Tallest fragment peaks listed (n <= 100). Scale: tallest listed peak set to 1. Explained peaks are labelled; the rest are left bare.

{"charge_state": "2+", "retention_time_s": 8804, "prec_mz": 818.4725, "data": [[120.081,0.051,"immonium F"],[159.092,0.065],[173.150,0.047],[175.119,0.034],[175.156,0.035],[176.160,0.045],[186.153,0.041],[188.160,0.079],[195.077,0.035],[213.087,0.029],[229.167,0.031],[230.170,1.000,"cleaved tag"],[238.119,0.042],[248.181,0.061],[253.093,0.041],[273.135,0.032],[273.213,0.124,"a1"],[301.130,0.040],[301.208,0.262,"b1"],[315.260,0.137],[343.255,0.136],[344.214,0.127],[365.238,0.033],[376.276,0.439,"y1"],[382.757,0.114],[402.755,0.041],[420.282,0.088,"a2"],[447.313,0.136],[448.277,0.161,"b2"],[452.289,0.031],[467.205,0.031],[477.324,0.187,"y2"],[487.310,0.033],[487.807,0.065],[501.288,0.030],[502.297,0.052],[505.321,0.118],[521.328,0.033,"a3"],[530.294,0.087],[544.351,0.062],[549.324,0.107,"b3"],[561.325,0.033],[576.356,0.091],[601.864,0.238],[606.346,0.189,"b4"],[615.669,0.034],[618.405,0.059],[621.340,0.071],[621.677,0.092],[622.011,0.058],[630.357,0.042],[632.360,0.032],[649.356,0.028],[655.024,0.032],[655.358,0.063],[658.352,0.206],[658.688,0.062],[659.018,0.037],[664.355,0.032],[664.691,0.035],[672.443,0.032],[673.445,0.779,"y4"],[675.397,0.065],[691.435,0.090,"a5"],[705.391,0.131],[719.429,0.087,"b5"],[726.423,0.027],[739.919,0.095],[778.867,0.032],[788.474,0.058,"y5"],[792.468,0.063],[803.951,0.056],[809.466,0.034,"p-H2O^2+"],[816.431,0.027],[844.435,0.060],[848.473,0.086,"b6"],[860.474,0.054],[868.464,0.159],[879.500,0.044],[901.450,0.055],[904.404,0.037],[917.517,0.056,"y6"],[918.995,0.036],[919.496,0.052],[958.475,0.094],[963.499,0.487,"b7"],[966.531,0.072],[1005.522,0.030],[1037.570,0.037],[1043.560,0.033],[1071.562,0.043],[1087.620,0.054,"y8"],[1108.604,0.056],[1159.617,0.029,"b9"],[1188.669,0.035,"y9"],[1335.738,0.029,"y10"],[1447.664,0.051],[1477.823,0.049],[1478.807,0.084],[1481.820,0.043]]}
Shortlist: {"(+229.16)-AFTGIEDPVTK(+229.16)": "99%"}
Modifications: a TMT 6/10/11-plex tag on the N-terminus and a TMT 6/10/11-plex tag on K11 | Elemental formula: C69[13C]8H124N14[15N]2O22 | Mass error: +1.2 ppm | Share of listed intensity explained: 48% | Backbone bonds with an ion: 9 of 10 | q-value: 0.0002 | From protein: Envoplakin (EVPL, Q92817) | Observed mass: 1634.930 Da | Stretches of unproven order: P8-V9

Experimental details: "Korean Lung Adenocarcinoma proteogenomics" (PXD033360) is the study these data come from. Sampled organism(s): Homo sapiens. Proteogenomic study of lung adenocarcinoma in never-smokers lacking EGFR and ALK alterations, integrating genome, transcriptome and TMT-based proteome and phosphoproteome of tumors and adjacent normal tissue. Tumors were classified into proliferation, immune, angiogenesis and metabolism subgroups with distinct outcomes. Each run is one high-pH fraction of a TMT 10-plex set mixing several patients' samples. Sample details: material: lung tissue; clinical group: never-smoker lung adenocarcinoma without EGFR or ALK alteration; extract: tryptic peptides, high-pH reversed-phase fraction, global proteome; fraction: 19. Proteolytic enzyme: trypsin. MS/MS on Q Exactive, fragmentation by HCD.